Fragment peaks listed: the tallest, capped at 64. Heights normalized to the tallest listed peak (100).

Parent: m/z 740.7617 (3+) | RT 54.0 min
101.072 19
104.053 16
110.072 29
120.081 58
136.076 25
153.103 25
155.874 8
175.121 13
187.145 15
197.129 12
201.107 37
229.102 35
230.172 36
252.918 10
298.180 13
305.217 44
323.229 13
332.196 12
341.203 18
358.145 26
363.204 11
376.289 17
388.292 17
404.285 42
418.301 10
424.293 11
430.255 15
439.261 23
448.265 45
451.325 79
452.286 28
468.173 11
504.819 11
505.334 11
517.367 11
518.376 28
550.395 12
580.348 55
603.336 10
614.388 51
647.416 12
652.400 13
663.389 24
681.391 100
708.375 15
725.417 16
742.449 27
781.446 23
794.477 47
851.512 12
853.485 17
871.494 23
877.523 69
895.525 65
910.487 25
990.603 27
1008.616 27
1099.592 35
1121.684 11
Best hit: (+304.21)-FQTITILPMEQYK(+304.21) [0.99]
Modified residues: a TMTpro tag on the N-terminus and a TMTpro tag on K13
Molecular formula: C91[13C]14H168N18[15N]4O27S
Error: +5.0 ppm
Cleavages seen: 11 of 12
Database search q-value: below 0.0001
Protein: RAS protein activator like 2 (Rasal2, E9PW37)
Organism: Mus musculus
Observed mass: 2219.263 Da
Annotated peaks: 101.072 is Imm-Q, 104.053 is Imm-M, 120.081 is Imm-F, 136.076 is Imm-Y, 201.107 is int(PM-CO), 229.102 is int(PM), 305.217 is cleaved tag, 358.145 is int(PME), 424.293 is a1, 451.325 is y1, 452.286 is b1, 580.348 is b2, 614.388 is y2, 663.389 is y8++, 681.391 is b3, 725.417 is y3-NH3, 742.449 is y3, 794.477 is b4, 853.485 is y4-H2O, 871.494 is y4, 877.523 is b5-H2O, 895.525 is b5, 990.603 is b6-H2O, 1008.616 is b6, 1099.592 is y6

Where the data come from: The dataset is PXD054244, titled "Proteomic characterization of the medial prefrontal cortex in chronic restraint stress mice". Biological source: Mus musculus. Recorded for this sample: material: medial prefrontal cortex. Proteins were digested with trypsin. Recorded on Orbitrap Fusion Lumos.